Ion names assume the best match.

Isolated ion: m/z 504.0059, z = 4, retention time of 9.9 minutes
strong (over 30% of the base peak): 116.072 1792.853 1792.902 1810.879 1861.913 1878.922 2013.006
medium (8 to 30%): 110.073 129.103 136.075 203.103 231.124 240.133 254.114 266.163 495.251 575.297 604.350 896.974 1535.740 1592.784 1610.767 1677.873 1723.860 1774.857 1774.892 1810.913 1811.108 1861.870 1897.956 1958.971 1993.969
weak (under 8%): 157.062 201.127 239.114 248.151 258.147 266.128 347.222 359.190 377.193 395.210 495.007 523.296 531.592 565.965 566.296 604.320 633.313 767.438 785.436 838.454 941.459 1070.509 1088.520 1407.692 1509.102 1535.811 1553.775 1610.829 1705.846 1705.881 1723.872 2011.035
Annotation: immonium H = 110.073 | y1 = 116.072 | immonium Y = 136.075 | y2 = 203.103 | internal TH = 239.114 | b2-H2O = 240.133 | b2 = 258.147 | internal HQ = 266.128 | internal KH = 266.163 | b3-H2O = 377.193 | b3 = 395.210 | b4 = 523.296 | b15+++ = 575.297 | b5-H2O = 604.350 | b17+++ = 633.313 | b6 = 785.436 | b7-H2O = 838.454 | b8-H2O = 941.459 | b9-H2O = 1070.509 | b9 = 1088.520 | b12-H2O = 1407.692 | b13-H2O = 1535.740 | b13 = 1553.775 | b14-H2O = 1592.784 | b14 = 1610.767 | b15-H2O = 1705.846 | b15 = 1723.860 | b16-H2O = 1792.902 | b16 = 1810.879 | b17 = 1897.956 | p = 2013.006
Top hit: EKHKVYACEVTHQGLSSP (0.99)
Formula: C87H137N25O28S; Precursor mass error: +7.9 ppm; Backbone bonds with an ion: 10 of 17; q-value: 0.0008; Precursor neutral mass: 2011.994 Da; Stretches of unproven order: E1-K2, V5-Y6, A7-E9, V10-Q13

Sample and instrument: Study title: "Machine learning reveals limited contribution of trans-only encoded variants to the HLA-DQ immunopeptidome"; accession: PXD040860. Species sampled: Homo sapiens. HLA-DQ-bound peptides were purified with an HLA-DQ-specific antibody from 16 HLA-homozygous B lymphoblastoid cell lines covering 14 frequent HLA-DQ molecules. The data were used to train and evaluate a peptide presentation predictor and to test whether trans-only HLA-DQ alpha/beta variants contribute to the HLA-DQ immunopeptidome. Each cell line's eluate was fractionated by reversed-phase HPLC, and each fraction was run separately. Undigested sample; no protease applied. The data come from TripleTOF 5600.